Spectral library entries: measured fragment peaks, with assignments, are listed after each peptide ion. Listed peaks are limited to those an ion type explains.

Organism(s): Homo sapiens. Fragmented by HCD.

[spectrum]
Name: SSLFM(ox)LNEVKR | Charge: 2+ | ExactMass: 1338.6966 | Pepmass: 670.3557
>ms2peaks
120.081 = 28.2 (immonium F),
147.077 = 3.0 (a2),
158.092 = 1.9 (y1-NH3),
173.129 = 6.0 (int(SL-CO)),
175.072 = 12.3 (b2),
175.119 = 50.9 (y1),
201.124 = 5.9 (int(SL)),
228.134 = 1.9 (int(LN)),
233.131 = 2.2 (int(M(ox)L-CO)),
233.165 = 18.9 (int(LF-CO)),
244.092 = 2.7 (int(NE)),
261.129 = 1.7 (int(M(ox)L)),
261.159 = 6.3 (int(LF)),
270.145 = 85.8 (b3-H2O),
286.185 = 2.6 (y2-NH3),
288.155 = 24.2 (b3),
295.110 = 8.7 (int(FM(ox))),
303.212 = 14.0 (y2),
343.161 = 3.0 (int(NEV)),
357.176 = 2.1 (int(LNE)),
379.732 = 1.9 (y6++),
385.254 = 1.7 (y3-NH3),
402.282 = 21.0 (y3),
407.229 = 7.3 (a4),
408.194 = 6.5 (int(LFM(ox))),
421.248 = 17.6 (y7-CH4SO++),
435.225 = 6.3 (b4),
453.247 = 9.0 (y7++),
494.781 = 26.9 (y8-CH4SO++),
513.316 = 1.9 (y4-H2O),
518.263 = 8.4 (y8-NH3++),
526.782 = 19.9 (y8++),
531.324 = 24.9 (y4),
551.327 = 13.5 (y9-CH4SO++),
583.320 = 3.0 (y9++),
594.836 = 2.5 (y10-CH4SO++),
626.843 = 2.3 (y10++),
628.343 = 14.6 (y5-NH3),
638.357 = 22.7 (prec-CH4SO++),
638.859 = 24.9 (prec-CH4SO++ M+1),
645.367 = 61.0 (y5),
741.424 = 12.2 (y6-NH3),
758.452 = 96.1 (y6),
841.489 = 100.0 (y7-CH4SO),
905.484 = 45.7 (y7),
988.557 = 61.5 (y8-CH4SO),
1035.520 = 2.1 (y8-NH3),
1052.554 = 27.4 (y8)
Match confidence: near certain, 99%

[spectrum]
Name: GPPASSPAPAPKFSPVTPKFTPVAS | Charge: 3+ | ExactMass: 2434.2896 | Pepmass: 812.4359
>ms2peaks
106.050 = 4.3 (y1),
120.081 = 6.8 (immonium F),
127.087 = 100.0 (a2),
155.082 = 60.8 (b2),
169.098 = 4.0 (int(PA)),
169.132 = 6.7 (int(PV-CO)),
177.087 = 6.9 (y2),
197.128 = 8.7 (int(PV)),
226.156 = 12.7 (int(PK)),
252.134 = 19.6 (b3),
295.177 = 5.7 (a4),
323.172 = 9.2 (b4),
373.209 = 13.3 (y4),
410.201 = 9.0 (b5),
474.261 = 7.4 (y5),
479.225 = 5.7 (b6-H2O),
497.228 = 8.0 (b6),
665.323 = 6.3 (b8),
795.408 = 5.0 (b17++),
846.472 = 14.7 (y8),
885.999 = 14.3 (y17++),
947.520 = 11.0 (y9),
970.036 = 21.7 (y19++),
1013.558 = 11.2 (y20++),
1057.074 = 21.7 (y21++),
1092.579 = 10.8 (y22++),
1132.602 = 11.1 (y23-NH3++),
1141.113 = 84.8 (y23++),
1143.646 = 11.3 (y11),
1230.680 = 8.5 (y12),
1602.882 = 8.0 (y15),
1770.963 = 9.7 (y17)
Match confidence: near certain, 99%

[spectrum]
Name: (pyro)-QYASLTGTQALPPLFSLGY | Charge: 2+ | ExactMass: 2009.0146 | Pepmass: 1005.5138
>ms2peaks
120.081 = 5.5 (immonium F),
136.076 = 2.4 (immonium Y),
182.081 = 11.2 (y1),
211.145 = 3.2 (int(LP)),
239.102 = 14.7 (y2),
247.108 = 2.5 (a2),
275.100 = 2.8 (b2),
302.170 = 2.7 (int(SLT)),
308.195 = 13.6 (int(LPP)),
346.140 = 5.3 (b3),
352.187 = 4.0 (y3),
415.161 = 23.4 (b4-H2O),
433.171 = 15.5 (b4),
439.217 = 3.0 (y4),
455.267 = 15.6 (int(PPLF)),
528.245 = 17.4 (b5-H2O),
542.297 = 13.5 (int(PPLFS)),
546.255 = 10.2 (b5),
586.290 = 3.8 (y5),
629.289 = 10.6 (b6-H2O),
647.305 = 22.0 (b6),
655.381 = 4.8 (int(PPLFSL)),
686.304 = 4.1 (b7-H2O),
805.361 = 4.9 (b8),
893.477 = 100.0 (y8),
915.407 = 4.7 (b9-H2O),
986.462 = 12.1 (b10-H2O),
1099.545 = 17.2 (b11-H2O)
Match confidence: near certain, 99%